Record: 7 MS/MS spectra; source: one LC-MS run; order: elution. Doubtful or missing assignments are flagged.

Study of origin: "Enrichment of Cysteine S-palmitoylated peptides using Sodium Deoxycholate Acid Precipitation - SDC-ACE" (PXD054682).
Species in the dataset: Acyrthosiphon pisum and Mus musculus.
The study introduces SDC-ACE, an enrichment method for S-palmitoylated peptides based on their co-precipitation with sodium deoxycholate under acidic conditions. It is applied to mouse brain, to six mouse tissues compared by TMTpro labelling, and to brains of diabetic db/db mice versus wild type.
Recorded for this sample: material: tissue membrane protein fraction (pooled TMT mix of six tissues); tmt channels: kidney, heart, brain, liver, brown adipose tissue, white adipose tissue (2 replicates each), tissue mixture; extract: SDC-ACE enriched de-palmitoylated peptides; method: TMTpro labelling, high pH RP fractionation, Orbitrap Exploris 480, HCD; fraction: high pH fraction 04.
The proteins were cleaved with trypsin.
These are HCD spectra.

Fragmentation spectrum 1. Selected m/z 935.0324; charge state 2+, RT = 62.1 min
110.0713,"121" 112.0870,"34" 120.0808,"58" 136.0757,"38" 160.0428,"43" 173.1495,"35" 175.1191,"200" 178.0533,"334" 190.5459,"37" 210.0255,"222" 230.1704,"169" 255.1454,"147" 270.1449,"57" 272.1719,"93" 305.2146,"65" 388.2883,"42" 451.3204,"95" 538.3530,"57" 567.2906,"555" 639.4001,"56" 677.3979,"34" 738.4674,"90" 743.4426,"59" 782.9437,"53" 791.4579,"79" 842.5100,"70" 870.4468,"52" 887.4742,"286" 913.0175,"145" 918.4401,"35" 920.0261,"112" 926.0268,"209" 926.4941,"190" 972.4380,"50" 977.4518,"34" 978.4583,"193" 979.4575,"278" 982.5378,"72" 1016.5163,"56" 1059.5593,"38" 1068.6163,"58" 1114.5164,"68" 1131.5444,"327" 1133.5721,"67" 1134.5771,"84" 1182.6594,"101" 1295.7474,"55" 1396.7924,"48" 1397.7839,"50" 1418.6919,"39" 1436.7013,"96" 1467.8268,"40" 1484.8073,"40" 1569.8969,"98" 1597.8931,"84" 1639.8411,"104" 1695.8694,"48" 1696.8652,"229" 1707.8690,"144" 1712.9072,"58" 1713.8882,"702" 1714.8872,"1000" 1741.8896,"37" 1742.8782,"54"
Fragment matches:
* 175.1191 = y1 +R
* 272.1719 = y2 +P
* 743.4426 = y7
* 842.5100 = y8 +V
* 791.4579 = y15^2+
* 1397.7839 = b14
* 1484.8073 = b15 +S
* 1597.8931 = b16 +L
* 255.1454 = y2-17
* 1068.6163 = y10-17
* 1182.6594 = y11-17
* 1295.7474 = y12-17
* 1396.7924 = y13-17
* 1467.8268 = y14-17
* 782.9437 = y15-17^2+
* 270.1449 = b3-18
* 1569.8969 = a16
* 926.0268 = prec-18^2+
* 112.0870 = imm R-17
Hits:
- LSSPATLNSRVATVSLPR [0.90]
Modifications: none | From protein: Trypsin (P00761)

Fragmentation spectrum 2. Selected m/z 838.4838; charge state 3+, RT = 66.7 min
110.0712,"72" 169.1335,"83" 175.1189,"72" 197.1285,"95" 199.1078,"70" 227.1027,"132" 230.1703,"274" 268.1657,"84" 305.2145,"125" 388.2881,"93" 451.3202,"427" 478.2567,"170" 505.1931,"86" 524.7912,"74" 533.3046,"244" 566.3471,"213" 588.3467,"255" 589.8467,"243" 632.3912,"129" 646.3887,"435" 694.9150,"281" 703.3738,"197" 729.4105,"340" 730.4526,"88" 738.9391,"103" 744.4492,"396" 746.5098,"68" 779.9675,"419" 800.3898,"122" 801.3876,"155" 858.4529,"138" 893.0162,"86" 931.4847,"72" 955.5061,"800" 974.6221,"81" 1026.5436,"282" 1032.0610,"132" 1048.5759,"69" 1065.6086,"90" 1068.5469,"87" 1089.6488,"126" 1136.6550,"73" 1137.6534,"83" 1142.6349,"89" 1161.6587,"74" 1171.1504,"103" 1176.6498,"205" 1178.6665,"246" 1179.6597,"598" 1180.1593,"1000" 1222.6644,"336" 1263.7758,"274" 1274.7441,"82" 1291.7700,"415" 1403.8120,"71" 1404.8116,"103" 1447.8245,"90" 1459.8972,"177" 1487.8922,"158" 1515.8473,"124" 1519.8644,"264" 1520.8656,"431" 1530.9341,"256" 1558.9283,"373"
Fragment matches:
* 451.3202 = y1 +K(tmtpro)
* 566.3471 = y2 +D
* 729.4105 = y3 +Y
* 858.4529 = y4 +E
* 955.5061 = y5 +P
* 478.2567 = y5^2+
* 1026.5436 = y6 +A
* 1222.6644 = y8 +PV
* 1065.6086 = b6
* 533.3046 = b6^2+
* 589.8467 = b7^2+ +I
* 1291.7700 = b8 +I
* 646.3887 = b8^2+
* 694.9150 = b9^2+ +P
* 1487.8922 = b10 +V
* 744.4492 = b10^2+
* 1558.9283 = b11 +A
* 779.9675 = b11^2+
* 893.0162 = b13^2+ +PE
* 1032.0610 = b15^2+ +YD
* 1048.5759 = b6-17
* 524.7912 = b6-17^2+
* 1161.6587 = b7-17
* 1274.7441 = b8-17
* 1263.7758 = a8
* 1459.8972 = a10
* 1530.9341 = a11
* 169.1335 = int. PV-28
* 197.1285 = int. PV
* 199.1078 = int. PE-28
* 227.1027 = int. PE
* 268.1657 = int. PVA
* 505.1931 = int. PEYD
* 305.2145 = cleaved tag
Hits:
- K(tmtpro)FAREEIIPVAPEYDK(tmtpro) [0.65]
- (tmtpro)-KFAREEIIPVAPEYDK(tmtpro) [0.35]
Localization is not certain.
From protein: Medium-chain specific acyl-CoA dehydrogenase, mitochondrial (Acadm, P45952)

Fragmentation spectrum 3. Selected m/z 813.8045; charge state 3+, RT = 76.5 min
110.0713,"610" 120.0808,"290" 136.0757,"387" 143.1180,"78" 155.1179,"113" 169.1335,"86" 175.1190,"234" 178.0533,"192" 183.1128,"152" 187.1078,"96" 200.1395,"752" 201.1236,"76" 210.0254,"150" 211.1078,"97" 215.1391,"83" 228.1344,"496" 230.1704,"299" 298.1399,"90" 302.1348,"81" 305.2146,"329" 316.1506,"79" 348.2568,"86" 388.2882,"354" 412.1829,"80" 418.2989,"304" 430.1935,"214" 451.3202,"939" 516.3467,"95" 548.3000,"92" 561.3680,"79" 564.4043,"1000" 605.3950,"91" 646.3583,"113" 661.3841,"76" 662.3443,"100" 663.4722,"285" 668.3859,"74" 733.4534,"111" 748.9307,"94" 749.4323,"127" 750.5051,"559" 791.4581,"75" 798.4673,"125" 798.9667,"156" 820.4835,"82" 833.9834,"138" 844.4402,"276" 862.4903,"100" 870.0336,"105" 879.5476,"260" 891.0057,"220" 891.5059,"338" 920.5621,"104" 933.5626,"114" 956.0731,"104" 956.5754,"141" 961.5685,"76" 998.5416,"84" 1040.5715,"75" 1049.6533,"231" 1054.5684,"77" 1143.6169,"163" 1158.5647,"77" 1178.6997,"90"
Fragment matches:
* 451.3202 = y1 +K(tmtpro)
* 564.4043 = y2 +L
* 663.4722 = y3 +V
* 750.5051 = y4 +S
* 879.5476 = y5 +E
* 1049.6533 = y7 +GL
* 1178.6997 = y8 +E
* 870.0336 = y10^2+ +K(tmtpro)Q
* 920.5621 = y11^2+ +T
* 956.0731 = y12^2+ +A
* 228.1344 = b2 +NL
* 430.1935 = b4 +SD
* 211.1078 = b2-17
* 298.1399 = b3-17
* 412.1829 = b4-18
* 200.1395 = a2
* 183.1128 = int. LS-18
* 187.1078 = int. SV
* 201.1236 = int. LS
* 302.1348 = int. SDV
* 316.1506 = int. LSD
* 561.3680 = int. K(tmtpro)Q
* 605.3950 = int. ATK(tmtpro)
* 733.4534 = int. ATK(tmtpro)Q
* 791.4581 = int. TK(tmtpro)QE
* 305.2146 = cleaved tag
* 956.5754 = y12^2+ M+1
Hits:
- NLSDVATK(tmtpro)QEGLESVLK(tmtpro) [0.99]
Modifications: a TMTpro tag on K8 and a TMTpro tag on K17 | From protein: Junction plakoglobin (Jup, Q02257)

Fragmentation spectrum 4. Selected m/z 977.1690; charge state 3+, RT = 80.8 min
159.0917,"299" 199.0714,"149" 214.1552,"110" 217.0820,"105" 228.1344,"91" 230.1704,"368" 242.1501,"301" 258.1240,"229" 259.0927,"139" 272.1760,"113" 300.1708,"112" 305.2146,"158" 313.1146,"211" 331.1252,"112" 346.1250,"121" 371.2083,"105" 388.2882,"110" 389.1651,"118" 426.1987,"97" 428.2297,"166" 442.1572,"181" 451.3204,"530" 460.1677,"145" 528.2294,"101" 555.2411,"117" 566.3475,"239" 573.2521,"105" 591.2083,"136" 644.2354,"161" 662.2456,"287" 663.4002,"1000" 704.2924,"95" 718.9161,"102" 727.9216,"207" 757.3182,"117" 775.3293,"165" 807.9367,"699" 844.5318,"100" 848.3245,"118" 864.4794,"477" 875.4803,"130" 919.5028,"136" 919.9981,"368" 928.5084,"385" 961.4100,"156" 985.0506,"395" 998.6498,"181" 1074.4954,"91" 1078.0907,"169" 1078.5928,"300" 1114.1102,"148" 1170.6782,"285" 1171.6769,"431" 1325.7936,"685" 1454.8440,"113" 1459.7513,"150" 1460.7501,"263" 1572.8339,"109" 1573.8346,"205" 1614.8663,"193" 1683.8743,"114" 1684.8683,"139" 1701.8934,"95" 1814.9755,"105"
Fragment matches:
* 451.3204 = y1 +K(tmtpro)
* 566.3475 = y2 +D
* 998.6498 = y3 +K(tmtpro)
* 1325.7936 = y6 +PTE
* 663.4002 = y6^2+
* 1454.8440 = y7 +E
* 727.9216 = y7^2+
* 1614.8663 = y8 +C(cam)
* 807.9367 = y8^2+
* 864.4794 = y9^2+ +I
* 928.5084 = y10^2+ +Q
* 985.0506 = y11^2+ +L
* 1078.0907 = y12^2+ +W
* 228.1344 = b3 +IGG
* 573.2521 = b6 +SEE
* 704.2924 = b7 +M
* 775.3293 = b8 +A
* 961.4100 = b9 +W
* 1074.4954 = b10 +L
* 718.9161 = y7-18^2+
* 919.5028 = y10-18^2+
* 919.9981 = y10-17^2+
* 426.1987 = b5-18
* 555.2411 = b6-18
* 757.3182 = b8-18
* 199.0714 = int. SE-18
* 214.1552 = int. LQ-28
* 217.0820 = int. SE
* 242.1501 = int. LQ
* 258.1240 = int. AW
* 259.0927 = int. EE
* 272.1760 = int. WL-28
* 300.1708 = int. WL
* 331.1252 = int. GGSE
* 346.1250 = int. SEE
* 371.2083 = int. AWL
* 389.1651 = int. MAW
* 428.2297 = int. WLQ
* 875.4803 = int. PTEK(tmtpro)D
* 159.0917 = imm W
* 305.2146 = cleaved tag
* 1078.5928 = y12^2+ M+1
Hits:
- IGGSEEMAWLQIC(cam)EPTEK(tmtpro)DK(tmtpro) [0.99]
Modifications: carbamidomethylation on C13, a TMTpro tag on K18 and a TMTpro tag on K20 | From protein: Myomesin 2 (Myom2, Q14BI5)

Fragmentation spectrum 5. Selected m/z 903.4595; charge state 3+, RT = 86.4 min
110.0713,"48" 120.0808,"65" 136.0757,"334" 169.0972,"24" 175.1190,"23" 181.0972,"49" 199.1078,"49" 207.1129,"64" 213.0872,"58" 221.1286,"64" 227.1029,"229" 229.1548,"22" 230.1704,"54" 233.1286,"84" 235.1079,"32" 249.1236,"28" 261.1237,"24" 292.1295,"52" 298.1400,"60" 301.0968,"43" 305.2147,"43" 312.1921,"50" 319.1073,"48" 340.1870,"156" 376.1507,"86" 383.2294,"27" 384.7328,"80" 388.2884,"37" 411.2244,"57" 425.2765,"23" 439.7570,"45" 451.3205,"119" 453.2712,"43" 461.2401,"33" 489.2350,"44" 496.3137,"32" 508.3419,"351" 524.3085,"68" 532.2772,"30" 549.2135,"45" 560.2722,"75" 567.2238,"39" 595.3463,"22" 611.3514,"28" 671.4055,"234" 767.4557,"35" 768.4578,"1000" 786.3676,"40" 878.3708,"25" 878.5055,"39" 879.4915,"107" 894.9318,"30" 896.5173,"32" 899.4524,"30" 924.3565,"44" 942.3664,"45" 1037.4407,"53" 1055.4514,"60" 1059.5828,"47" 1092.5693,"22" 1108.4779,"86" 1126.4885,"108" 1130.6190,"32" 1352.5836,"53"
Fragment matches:
* 451.3205 = y1 +K(tmtpro)
* 508.3419 = y2 +G
* 671.4055 = y3 +Y
* 768.4578 = y4 +P
* 384.7328 = y4^2+
* 896.5173 = y5 +Q
* 1059.5828 = y6 +Y
* 1130.6190 = y7 +A
* 249.1236 = b2 +TF
* 567.2238 = b5 +C(cam)GT
* 942.3664 = b8 +PDY
* 1055.4514 = b9 +I
* 1126.4885 = b10 +A
* 1352.5836 = b12 +PE
* 879.4915 = y5-17
* 549.2135 = b5-18
* 924.3565 = b8-18
* 1037.4407 = b9-18
* 1108.4779 = b10-18
* 221.1286 = a2
* 169.0972 = int. AP
* 181.0972 = int. TP-18
* 199.1078 = int. TP
* 207.1129 = int. AY-28
* 213.0872 = int. PD
* 227.1029 = int. PE
* 233.1286 = int. PY-28
* 235.1079 = int. AY
* 261.1237 = int. PY
* 292.1295 = int. YQ
* 298.1400 = int. APE
* 301.0968 = int. C(cam)GT-18
* 319.1073 = int. C(cam)GT
* 340.1870 = int. PEI
* 376.1507 = int. PDY
* 411.2244 = int. IAPE
* 453.2712 = int. PEII
* 489.2350 = int. PDYI
* 524.3085 = int. PEIIA
* 560.2722 = int. PDYIA
* 120.0808 = imm F
* 136.0757 = imm Y
* 305.2147 = cleaved tag
Hits:
- TFC(cam)GTPDYIAPEIIAYQPYGK(tmtpro) [0.99]
Modifications: carbamidomethylation on C3 and a TMTpro tag on K21

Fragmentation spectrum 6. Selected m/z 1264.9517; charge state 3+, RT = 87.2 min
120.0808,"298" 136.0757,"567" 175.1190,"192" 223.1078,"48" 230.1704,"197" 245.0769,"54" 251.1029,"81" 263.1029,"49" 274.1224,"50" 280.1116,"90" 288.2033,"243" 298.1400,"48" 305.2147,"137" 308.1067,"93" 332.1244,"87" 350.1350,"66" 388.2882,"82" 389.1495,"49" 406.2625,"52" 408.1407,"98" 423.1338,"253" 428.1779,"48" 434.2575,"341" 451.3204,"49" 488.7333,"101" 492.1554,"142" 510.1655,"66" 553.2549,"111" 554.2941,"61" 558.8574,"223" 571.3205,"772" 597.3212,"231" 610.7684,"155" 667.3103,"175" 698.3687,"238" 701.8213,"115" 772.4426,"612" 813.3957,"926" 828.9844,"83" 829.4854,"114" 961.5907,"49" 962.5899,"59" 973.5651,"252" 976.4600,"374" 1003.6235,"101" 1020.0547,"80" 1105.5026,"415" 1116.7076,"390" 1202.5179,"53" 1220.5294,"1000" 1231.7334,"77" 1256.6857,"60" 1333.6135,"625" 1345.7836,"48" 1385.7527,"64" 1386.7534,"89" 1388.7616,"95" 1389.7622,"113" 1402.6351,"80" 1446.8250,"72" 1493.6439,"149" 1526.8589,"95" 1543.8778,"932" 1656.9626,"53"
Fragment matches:
* 175.1190 = y1 +R
* 288.2033 = y2 +L
* 571.3205 = y5 +PGE
* 1003.6235 = y6 +K(tmtpro)
* 1116.7076 = y7 +L
* 558.8574 = y7^2+
* 1231.7334 = y8 +D
* 1345.7836 = y9 +N
* 1446.8250 = y10 +T
* 1543.8778 = y11 +P
* 772.4426 = y11^2+
* 1656.9626 = y12 +I
* 828.9844 = y12^2+
* 434.2575 = b1 +(tmtpro)-E
* 597.3212 = b2 +Y
* 698.3687 = b3 +T
* 813.3957 = b4 +D
* 976.4600 = b5 +Y
* 1105.5026 = b6 +E
* 1220.5294 = b7 +D
* 1333.6135 = b8 +L
* 1493.6439 = b9 +C(cam)
* 554.2941 = y5-17
* 1526.8589 = y11-17
* 1202.5179 = b7-18
* 406.2625 = a1
* 223.1078 = int. SY-28
* 245.0769 = int. ED
* 251.1029 = int. SY
* 263.1029 = int. FD
* 274.1224 = int. LC(cam)
* 280.1116 = int. C(cam)F-28
* 308.1067 = int. C(cam)F
* 332.1244 = int. FDS-18
* 350.1350 = int. FDS
* 389.1495 = int. DLC(cam)
* 408.1407 = int. DYE
* 423.1338 = int. C(cam)FD
* 428.1779 = int. PTND
* 510.1655 = int. C(cam)FDS
* 973.5651 = int. PTNDLK(tmtpro)
* 120.0808 = imm F
* 136.0757 = imm Y
* 305.2147 = cleaved tag
* 829.4854 = y12^2+ M+1
Hits:
- (tmtpro)-EYTDYEDLC(cam)FDSYMIPTNDLK(tmtpro)PGELR [0.99]
Modifications: a TMTpro tag on the N-terminus, carbamidomethylation on C9 and a TMTpro tag on K21

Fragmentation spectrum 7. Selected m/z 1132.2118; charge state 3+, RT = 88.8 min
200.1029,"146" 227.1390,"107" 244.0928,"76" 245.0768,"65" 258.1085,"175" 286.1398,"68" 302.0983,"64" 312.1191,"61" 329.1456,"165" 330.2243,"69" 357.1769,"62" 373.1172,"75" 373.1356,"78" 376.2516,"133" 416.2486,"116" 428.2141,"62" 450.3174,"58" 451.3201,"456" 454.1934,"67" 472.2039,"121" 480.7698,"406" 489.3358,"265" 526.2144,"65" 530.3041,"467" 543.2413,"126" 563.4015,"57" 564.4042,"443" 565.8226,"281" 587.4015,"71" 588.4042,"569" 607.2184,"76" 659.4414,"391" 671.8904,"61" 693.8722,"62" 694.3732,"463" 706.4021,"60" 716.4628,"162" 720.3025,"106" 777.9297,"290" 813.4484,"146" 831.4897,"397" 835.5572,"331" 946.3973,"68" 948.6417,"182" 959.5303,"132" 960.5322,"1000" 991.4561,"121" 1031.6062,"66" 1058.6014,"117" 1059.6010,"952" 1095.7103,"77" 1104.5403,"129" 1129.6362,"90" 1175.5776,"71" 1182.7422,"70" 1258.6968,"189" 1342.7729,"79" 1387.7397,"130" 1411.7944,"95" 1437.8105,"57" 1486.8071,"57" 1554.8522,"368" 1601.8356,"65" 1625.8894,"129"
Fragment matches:
* 376.2516 = b1 +(tmtpro)-A
* 588.4042 = b3 +VL
* 659.4414 = b4 +A
* 716.4628 = b5 +G
Hits:
- (tmtpro)-AVLAGIYN(deam)TTELVMMQDSSPDFEDTWR [0.25]
- (tmtpro)-AVLAGIYNTTELVMMQ(deam)DSSPDFEDTWR [0.15]